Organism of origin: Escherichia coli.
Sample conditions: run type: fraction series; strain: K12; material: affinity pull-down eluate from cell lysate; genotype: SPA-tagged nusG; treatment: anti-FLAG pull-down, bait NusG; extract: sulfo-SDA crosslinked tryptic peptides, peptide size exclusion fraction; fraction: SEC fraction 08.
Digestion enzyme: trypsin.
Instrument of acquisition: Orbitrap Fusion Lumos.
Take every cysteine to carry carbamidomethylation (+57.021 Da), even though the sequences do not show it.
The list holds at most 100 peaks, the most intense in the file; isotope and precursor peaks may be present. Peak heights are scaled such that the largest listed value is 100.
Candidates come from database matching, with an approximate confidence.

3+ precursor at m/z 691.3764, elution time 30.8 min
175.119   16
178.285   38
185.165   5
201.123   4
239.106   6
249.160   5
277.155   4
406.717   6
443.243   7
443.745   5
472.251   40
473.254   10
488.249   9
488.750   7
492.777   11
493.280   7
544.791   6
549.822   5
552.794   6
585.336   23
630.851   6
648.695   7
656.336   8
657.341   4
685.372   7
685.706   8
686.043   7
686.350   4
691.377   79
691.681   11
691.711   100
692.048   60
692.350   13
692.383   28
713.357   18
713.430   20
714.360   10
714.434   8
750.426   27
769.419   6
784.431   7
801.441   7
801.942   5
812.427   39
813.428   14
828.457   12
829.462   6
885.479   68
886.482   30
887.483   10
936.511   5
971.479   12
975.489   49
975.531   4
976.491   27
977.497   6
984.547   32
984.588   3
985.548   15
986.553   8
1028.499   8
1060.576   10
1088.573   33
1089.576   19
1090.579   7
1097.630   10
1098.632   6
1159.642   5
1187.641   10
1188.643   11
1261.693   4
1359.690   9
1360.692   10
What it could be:
* ERIEQGVYLVGDKLPAER (prob. 0.98)
Elemental formula: C91H150N26O29; Error: +0.6 ppm; Bonds covered: 11 of 17; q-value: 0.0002; Protein match: Exu regulon transcriptional regulator (exuR, P0ACL3); Taxon: Escherichia coli; Measured neutral mass: 2071.107 Da; Order not fixed by the main ion series: E1-Q5, P15-E17
What each peak is: [(175.119, "y1"), (249.160, "internal YL-CO"), (277.155, "internal YL"), (406.717, "b7 2+"), (443.243, "y8 2+"), (443.745, "y8 2+ M+1"), (472.251, "y4"), (473.254, "y4 M+1"), (488.249, "b8 2+"), (488.750, "b8 2+ M+1"), (492.777, "y9 2+"), (493.280, "y9 2+ M+1"), (544.791, "b9 2+"), (585.336, "y5"), (630.851, "y11 2+"), (656.336, "b5"), (657.341, "b5 M+1"), (685.372, "prec-H2O 3+"), (685.706, "prec-H2O 3+ M+1"), (686.043, "prec-H2O 3+ M+2"), (691.377, "prec 3+"), (691.711, "prec 3+ M+1"), (692.048, "prec 3+ M+2"), (692.383, "prec 3+ M+3"), (713.357, "b6"), (713.430, "y6"), (714.360, "b6 M+1"), (714.434, "y6 M+1"), (784.431, "a7"), (812.427, "b7"), (813.428, "b7 M+1"), (828.457, "y7"), (829.462, "y7 M+1"), (885.479, "y8"), (886.482, "y8 M+1"), (887.483, "y8 M+2"), (975.489, "b8"), (976.491, "b8 M+1"), (977.497, "b8 M+2"), (984.547, "y9"), (985.548, "y9 M+1"), (986.553, "y9 M+2"), (1060.576, "a9"), (1088.573, "b9"), (1089.576, "b9 M+1"), (1090.579, "b9 M+2"), (1097.630, "y10"), (1098.632, "y10 M+1"), (1159.642, "a10"), (1187.641, "b10"), (1188.643, "b10 M+1"), (1359.690, "b12"), (1360.692, "b12 M+1")]